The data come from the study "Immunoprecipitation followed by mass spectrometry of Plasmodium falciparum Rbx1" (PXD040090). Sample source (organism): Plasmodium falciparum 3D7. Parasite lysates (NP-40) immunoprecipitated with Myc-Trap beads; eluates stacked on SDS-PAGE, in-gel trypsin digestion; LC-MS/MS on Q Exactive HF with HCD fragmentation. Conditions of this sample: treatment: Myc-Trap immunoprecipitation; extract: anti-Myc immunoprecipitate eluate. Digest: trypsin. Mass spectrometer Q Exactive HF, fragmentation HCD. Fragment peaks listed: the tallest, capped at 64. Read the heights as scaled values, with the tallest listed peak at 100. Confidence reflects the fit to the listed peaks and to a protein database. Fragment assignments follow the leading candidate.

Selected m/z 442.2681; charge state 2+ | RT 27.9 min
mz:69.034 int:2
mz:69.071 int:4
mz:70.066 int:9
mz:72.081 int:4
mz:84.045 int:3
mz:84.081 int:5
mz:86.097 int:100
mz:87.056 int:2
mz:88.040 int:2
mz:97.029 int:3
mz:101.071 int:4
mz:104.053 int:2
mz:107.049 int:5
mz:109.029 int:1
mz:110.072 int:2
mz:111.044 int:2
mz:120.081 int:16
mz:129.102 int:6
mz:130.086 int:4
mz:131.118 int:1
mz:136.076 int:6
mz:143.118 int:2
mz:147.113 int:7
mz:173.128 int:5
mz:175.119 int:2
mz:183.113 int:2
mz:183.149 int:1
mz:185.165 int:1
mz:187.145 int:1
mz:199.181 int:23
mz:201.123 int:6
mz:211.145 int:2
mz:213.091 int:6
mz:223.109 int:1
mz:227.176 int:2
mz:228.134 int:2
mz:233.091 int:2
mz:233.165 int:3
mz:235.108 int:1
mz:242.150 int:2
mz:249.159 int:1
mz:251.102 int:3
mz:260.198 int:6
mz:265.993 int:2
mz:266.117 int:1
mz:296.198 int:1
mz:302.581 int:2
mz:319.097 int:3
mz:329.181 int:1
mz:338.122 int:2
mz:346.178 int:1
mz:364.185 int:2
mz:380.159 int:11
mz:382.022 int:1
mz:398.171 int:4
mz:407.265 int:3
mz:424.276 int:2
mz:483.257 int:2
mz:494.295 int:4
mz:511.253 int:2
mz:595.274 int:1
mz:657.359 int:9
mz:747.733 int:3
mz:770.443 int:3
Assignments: 86.097: L/I immonium | 199.181: a2 | 120.081: F immonium | 380.159: int(YSF-H2O) | 657.359: y5 | 147.113: y1 | 260.198: y2 | 136.076: Y immonium | 129.102: y1-H2O | 84.081: K-NH3 immonium | 130.086: y1-NH3 | 494.295: y4 | 398.171: int(YSF) | 251.102: int(YS) | 407.265: y3 | 770.443: y6 | 227.176: b2 | 233.091: int(YS-H2O) | 364.185: int(IYS) | 511.253: int(IYSF) | 235.108: int(SF) | 346.178: int(IYS-H2O) | 329.181: y5++ | 223.109: int(YS-CO)
Interpretation: IIYSFIK, probability 0.80; else LLYSFLK, probability 0.15
The sequence fits with Ile and with Leu.
Precursor neutral mass: 882.522 Da